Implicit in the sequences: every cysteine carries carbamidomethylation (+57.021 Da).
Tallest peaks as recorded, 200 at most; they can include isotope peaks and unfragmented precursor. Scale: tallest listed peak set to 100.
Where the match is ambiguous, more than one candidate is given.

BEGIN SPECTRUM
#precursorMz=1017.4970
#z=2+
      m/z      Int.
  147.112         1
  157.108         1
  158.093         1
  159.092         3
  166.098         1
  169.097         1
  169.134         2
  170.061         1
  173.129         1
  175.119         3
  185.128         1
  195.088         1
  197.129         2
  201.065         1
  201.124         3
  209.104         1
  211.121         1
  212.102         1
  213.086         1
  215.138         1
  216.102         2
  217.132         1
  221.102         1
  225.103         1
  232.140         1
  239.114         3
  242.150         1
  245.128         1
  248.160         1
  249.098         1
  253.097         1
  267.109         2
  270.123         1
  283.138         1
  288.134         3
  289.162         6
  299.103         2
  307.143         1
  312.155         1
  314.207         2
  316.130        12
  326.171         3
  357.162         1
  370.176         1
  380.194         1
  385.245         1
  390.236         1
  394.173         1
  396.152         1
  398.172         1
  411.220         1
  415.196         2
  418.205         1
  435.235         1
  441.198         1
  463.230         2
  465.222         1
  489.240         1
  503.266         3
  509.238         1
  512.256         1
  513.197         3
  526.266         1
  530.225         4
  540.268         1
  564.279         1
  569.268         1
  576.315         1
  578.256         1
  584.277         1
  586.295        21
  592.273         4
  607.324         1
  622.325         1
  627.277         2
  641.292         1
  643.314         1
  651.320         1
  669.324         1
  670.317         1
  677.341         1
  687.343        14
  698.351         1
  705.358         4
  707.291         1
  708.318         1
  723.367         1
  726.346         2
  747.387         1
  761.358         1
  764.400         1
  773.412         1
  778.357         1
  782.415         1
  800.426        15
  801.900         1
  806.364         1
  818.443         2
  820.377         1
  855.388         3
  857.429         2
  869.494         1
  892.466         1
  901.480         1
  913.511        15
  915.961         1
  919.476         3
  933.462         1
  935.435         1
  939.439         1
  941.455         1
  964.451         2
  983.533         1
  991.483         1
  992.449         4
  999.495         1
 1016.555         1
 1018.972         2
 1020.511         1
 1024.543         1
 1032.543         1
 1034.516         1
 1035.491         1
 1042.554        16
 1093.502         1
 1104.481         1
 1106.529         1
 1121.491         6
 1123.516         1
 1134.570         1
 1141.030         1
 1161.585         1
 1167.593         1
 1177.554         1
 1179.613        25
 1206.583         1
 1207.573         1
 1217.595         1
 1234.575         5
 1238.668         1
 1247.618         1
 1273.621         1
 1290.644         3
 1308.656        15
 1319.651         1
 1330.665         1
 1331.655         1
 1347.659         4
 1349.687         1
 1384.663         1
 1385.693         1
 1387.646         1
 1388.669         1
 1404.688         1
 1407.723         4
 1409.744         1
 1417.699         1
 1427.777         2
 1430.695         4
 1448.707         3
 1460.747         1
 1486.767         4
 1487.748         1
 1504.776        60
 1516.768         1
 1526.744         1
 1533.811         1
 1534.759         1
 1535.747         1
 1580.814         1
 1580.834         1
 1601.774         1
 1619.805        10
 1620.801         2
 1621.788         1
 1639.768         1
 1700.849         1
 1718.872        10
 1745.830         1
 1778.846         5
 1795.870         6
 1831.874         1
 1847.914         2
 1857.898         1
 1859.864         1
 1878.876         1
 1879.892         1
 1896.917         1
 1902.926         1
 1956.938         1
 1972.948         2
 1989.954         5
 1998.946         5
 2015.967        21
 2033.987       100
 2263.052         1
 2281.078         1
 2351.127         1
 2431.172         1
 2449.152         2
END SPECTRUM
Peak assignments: 175.12 = y1 +R, 232.14 = y2 +G, 289.16 = y3 +G, 418.21 = y4 +E, 489.24 = y5 +A, 586.30 = y6 +P, 687.34 = y7 +T, 800.43 = y8 +L, 913.51 = y9 +I, 1042.55 = y10 +E, 1179.61 = y11 +H, 1308.66 = y12 +E, 1407.72 = y13 +V, 1504.78 = y14 +P, 1619.81 = y15 +D, 1718.87 = y16 +V, 1847.91 = y17 +E, 316.13 = b2 +WE, 415.20 = b3 +V, 530.23 = b4 +D, 627.28 = b5 +P, 726.35 = b6 +V, 855.39 = b7 +E, 992.45 = b8 +H, 1121.49 = b9 +E, 1234.58 = b10 +I, 1347.66 = b11 +L, 1448.71 = b12 +T, 1745.83 = b15 +PAE, 157.11 = y1-18, 158.09 = y1-17, 569.27 = y6-17, 670.32 = y7-17, 782.42 = y8-18, 1024.54 = y10-18, 1290.64 = y12-18, 1486.77 = y14-18, 1487.75 = y14-17, 801.90 = y15-17^2, 1700.85 = y16-18, 1430.70 = b12-18, 288.13 = a2, 698.35 = a6, 964.45 = a8, 1093.50 = a9, 1206.58 = a10, 2033.99 = precursor, 169.10 = PA internal, 169.13 = PV-28 internal, 197.13 = PV internal, 213.09 = DP internal, 215.14 = LT internal, 239.11 = EH-28 internal, 249.10 = EH-18 internal, 267.11 = EH internal, 312.16 = VDP internal, 326.17 = PVE internal, 380.19 = HEI internal, 396.15 = EHE internal, 441.20 = EVDP internal, 463.23 = PVEH internal, 509.24 = EHEI internal, 592.27 = PVEHE internal, 705.36 = PVEHEI internal, 159.09 = Imm-W, 1620.80 = y15 isotope
Proposed peptide: WEVDPVEHEILTPAEGGR (confidence 99%)
Formula: C90H136N24O30
Calculated mass: 2032.9854 Da
Mass error: -2.9 ppm
Intensity explained: 75%
Bonds covered: 17 of 17
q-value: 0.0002
Protein: Kynurenine formamidase (kynB, A0ABY3YT93)
Neutral mass: 2032.979 Da

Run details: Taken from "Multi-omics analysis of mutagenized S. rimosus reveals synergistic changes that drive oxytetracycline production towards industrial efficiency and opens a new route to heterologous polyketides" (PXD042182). Sample origin: Streptomyces rimosus subsp. rimosus. Experimental condition: material: cells. The digestion used trypsin. Instrument for these spectra: Q Exactive HF. The software merged each recognised isotope cluster into one peak at charge 1.